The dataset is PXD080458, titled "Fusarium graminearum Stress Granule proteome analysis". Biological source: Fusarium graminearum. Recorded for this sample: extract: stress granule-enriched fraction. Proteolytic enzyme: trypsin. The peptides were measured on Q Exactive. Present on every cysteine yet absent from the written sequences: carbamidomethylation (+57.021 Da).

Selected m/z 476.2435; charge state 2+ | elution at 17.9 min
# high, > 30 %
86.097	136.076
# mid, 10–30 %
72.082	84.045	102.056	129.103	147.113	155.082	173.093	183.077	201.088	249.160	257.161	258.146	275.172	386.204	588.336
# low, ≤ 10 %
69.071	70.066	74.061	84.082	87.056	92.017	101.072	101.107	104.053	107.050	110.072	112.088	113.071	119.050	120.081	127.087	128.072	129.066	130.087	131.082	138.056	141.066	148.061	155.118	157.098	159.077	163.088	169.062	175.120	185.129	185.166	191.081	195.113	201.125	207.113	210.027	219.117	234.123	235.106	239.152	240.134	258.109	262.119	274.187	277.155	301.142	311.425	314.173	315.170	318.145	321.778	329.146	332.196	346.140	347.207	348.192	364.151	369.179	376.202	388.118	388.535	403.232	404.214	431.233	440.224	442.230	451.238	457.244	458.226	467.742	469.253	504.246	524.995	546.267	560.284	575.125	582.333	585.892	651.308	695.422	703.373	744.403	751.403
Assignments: {"84.045": "imm(E-H2O)", "84.082": "imm(K-NH3)", "86.097": "imm(L/I)", "101.072": "imm(Q)", "101.107": "imm(K)", "102.056": "a1", "129.103": "y1-H2O", "130.087": "y1-NH3", "136.076": "imm(Y)", "147.113": "y1", "173.093": "a2", "183.077": "b2-H2O", "185.129": "int IA", "201.088": "b2", "207.113": "int AY-CO", "235.106": "int AY", "249.160": "int YI-CO", "257.161": "y2-H2O", "258.109": "int EQ", "258.146": "y2-NH3", "275.172": "y2", "277.155": "int YI", "314.173": "int IAE", "329.146": "int AEQ", "346.140": "b3-H2O", "348.192": "int AYI", "364.151": "b3", "376.202": "y6²⁺", "386.204": "y3-H2O", "404.214": "y3", "442.230": "int IAEQ", "457.244": "y4-H2O", "458.226": "y4-NH3", "588.336": "y5", "751.403": "y6"}
Plausible peptides: {"EAYIAEQK": "98%"}
Modifications: none; Formula: C42H66N10O15; Monoisotopic mass: 950.4709 Da; Precursor error: +1.6 ppm; Matched intensity: 72%; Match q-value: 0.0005; Organism: Gibberella zeae; Precursor neutral mass: 950.472 Da